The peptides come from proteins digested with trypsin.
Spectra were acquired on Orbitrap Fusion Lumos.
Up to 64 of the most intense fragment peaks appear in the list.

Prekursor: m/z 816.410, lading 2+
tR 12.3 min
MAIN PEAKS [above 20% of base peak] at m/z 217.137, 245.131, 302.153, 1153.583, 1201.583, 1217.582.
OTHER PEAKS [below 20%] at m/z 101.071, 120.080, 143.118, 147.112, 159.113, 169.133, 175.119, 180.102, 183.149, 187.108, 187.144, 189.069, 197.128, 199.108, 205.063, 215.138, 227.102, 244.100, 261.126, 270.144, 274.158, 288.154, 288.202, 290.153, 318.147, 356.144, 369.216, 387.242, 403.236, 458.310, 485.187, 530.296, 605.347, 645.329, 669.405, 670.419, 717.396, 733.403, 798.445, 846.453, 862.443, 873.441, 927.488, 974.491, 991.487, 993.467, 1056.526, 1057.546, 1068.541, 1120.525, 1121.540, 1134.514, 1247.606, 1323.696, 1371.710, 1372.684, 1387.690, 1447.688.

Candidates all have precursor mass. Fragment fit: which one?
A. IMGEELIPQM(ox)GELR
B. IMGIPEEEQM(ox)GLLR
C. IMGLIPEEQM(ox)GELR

The peptide is IMGIPEEEQM(ox)GLLR (B). Number of matched b and y ions: 5 for A, 12 for B and 6 for C.

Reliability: firm, 99%
Ion assignments:
101.071	Q immonium
175.119	y1
217.137	a2
245.131	b2
274.158	a3
288.202	y2
302.153	b3
318.147	internal-M(ox)GL
356.144	internal-PEE
458.310	y4
485.187	internal-PEEE
605.347	y5
669.405	y6-CH4SO
733.403	y6
798.445	y7-CH4SO
862.443	y7
927.488	y8-CH4SO
991.487	y8
1056.526	y9-CH4SO
1120.525	y9
1153.583	y10-CH4SO
1217.582	y10
1323.696	y12-CH4SO
1387.690	y12